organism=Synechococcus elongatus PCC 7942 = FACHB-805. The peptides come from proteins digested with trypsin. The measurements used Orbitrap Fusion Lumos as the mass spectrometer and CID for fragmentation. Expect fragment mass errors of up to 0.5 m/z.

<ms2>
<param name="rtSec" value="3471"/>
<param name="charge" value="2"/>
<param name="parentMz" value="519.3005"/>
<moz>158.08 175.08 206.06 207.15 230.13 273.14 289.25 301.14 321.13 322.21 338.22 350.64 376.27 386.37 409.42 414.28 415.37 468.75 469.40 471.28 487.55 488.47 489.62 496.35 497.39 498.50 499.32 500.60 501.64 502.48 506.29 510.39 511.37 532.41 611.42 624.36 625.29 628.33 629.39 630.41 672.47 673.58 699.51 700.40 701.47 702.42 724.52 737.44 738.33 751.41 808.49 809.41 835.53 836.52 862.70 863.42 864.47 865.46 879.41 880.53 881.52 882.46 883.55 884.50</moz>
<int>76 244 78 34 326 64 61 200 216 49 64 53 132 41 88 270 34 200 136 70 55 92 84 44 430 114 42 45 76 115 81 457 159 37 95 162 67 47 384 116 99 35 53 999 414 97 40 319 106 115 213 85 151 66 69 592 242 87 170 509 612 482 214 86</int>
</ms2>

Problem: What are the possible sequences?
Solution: (+229.16)-ALTNAYR (confidence 99%)

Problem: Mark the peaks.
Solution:
ion	m/z
y1	175.08
y2	338.22
y5	624.36
y6	737.44
b1	301.14
b2	414.28
b4	629.39
b5	700.40
b6	863.42
y1-NH3	158.08
y2-NH3	321.13
b3-H2O	497.39
b4-H2O	611.42
a1	273.14
a2	386.37
p-H2O++	510.39
b2 isotope	415.37
b3-H2O isotope	498.50
y5 isotope	625.29
b4 isotope	630.41
b5 isotope	701.47
y6 isotope	738.33
b6 isotope	864.47

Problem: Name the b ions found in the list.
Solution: b1, b2, b4, b5 and b6.